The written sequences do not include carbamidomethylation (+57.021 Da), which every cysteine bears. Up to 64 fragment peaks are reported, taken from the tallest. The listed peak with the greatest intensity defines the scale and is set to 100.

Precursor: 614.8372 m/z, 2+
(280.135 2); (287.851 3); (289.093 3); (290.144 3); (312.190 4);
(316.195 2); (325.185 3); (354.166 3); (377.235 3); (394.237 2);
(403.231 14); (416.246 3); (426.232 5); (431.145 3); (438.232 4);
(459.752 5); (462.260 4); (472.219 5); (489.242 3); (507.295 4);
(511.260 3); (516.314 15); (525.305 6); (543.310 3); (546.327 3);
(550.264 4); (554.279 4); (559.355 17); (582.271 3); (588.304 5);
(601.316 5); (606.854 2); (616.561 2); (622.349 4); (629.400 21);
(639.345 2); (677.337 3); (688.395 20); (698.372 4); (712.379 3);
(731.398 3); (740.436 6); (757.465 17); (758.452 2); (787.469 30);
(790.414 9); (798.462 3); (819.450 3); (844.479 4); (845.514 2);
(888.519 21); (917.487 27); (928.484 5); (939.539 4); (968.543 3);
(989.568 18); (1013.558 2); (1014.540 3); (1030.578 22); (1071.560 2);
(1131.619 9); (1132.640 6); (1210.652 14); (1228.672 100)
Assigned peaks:
290.144  y2
312.190  b3
403.231  y3
472.219  b4
516.314  y4
582.271  b5-H2O
629.400  y5
740.436  y6-NH3
757.465  y6
917.487  y7
939.539  b8
1013.558  y8-NH3
1030.578  y8
1131.619  y9
1228.672  prec
Likeliest peptide: PTICQLLIDR
Estimated probability: 99%
PTMs: only the fixed ones
Formula: C53H93N15O16S
Monoisotopic mass: 1227.6645 Da
Mass error: -3.8 ppm
Explained intensity: 48%
Backbone bonds with an ion: 8 of 9
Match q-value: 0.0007
Protein: Uveal autoantigen with coiled-coil domains and ankyrin repeats (UACA, Q9BZF9)
Location: 180-189
Organism: Homo sapiens
Measured neutral mass: 1227.660 Da
Order not shown by the fragments: D9-R10

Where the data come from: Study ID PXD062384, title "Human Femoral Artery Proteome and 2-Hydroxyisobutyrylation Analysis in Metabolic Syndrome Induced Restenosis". This sample is of Homo sapiens origin. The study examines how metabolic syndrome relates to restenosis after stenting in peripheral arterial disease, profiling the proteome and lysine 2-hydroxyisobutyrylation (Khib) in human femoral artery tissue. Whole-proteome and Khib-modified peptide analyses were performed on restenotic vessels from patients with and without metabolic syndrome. Proteolysis was carried out with trypsin. The peptides were measured on timsTOF Pro. Fragments with a clear isotope pattern were recalculated as singly charged ions.